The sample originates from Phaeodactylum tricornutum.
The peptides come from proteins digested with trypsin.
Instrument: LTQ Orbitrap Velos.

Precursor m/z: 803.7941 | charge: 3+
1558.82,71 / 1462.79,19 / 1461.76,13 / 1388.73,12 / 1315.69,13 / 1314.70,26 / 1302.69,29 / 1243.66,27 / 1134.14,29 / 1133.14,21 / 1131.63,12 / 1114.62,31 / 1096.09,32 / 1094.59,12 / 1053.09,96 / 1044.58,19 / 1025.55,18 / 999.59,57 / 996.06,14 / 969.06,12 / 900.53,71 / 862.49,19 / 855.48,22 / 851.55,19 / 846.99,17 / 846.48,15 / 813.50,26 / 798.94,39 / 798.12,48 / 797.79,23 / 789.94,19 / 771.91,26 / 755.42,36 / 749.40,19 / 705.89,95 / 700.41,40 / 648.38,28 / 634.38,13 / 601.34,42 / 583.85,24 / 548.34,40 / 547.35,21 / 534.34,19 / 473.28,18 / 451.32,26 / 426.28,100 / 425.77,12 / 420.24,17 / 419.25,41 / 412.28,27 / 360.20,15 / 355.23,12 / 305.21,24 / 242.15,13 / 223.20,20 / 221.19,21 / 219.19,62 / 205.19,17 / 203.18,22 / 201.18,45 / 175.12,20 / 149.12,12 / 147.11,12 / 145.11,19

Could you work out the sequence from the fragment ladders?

Charge 3+ and m/z 803.7941 put the neutral mass of the precursor at 2408.360 Da.

With water plus a proton (19.018) as the starting point, the y ladder from the C-terminus reads:
y1 175.12: +156.10 = R
y3 360.20: +185.08 = a gap that could be A + N, or G + Q
y4 473.28: +113.08 = L/I
y5 601.34: +128.06 = Q
y6 700.41: +99.07 = V
y7 813.50: +113.09 = L/I
y8 900.53: +87.03 = S
y9 999.59: +99.06 = V
y10 1114.62: +115.03 = D
y11 1243.66: +129.04 = E
y12 1314.70: +71.04 = A
y13 1461.76: +147.06 = F
y14 1558.82: +97.06 = P
Last y ion to whole peptide (MH+): 850.55 = a gap that could be K(+304.21) + N, after taking off the terminal +304.21

We read the b series from the N-terminus, starting from a proton (1.007):
b1 419.25: +418.24 = N with the terminal +304.21
b2 851.55: +432.30 = K(+304.21)

Putting the steps together: [iTRAQ8plex]-NK[iTRAQ8plex]PFAEDVSLVQL(185.08 Da)R. This is not a full sequence. I and L are not distinguished.

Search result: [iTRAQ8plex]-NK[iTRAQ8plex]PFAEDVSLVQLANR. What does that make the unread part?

185.08: AN, 185.080 by calculation
The peptide's calculated mass is 2408.364 Da.

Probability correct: 99%
Assigned peaks:
175.12 → y1
242.15 → int(QL)
305.21 → intact tag
360.20 → y3
419.25 → b1
426.28 → b2++
473.28 → y4
548.34 → b4++
583.85 → b5++
601.34 → y5
648.38 → b6++
700.41 → y6
705.89 → b7++
755.42 → b8++
789.94 → b9-H2O++
797.79 → prec-H2O+++
798.12 → prec-NH3+++
798.94 → b9++
813.50 → y7
846.48 → b10-H2O++
846.99 → b10-H2O++ 13C
851.55 → b2
855.48 → b10++
900.53 → y8
969.06 → b12++
996.06 → y15++
999.59 → y9
1114.62 → y10
1243.66 → y11
1314.70 → y12
1461.76 → y13
1558.82 → y14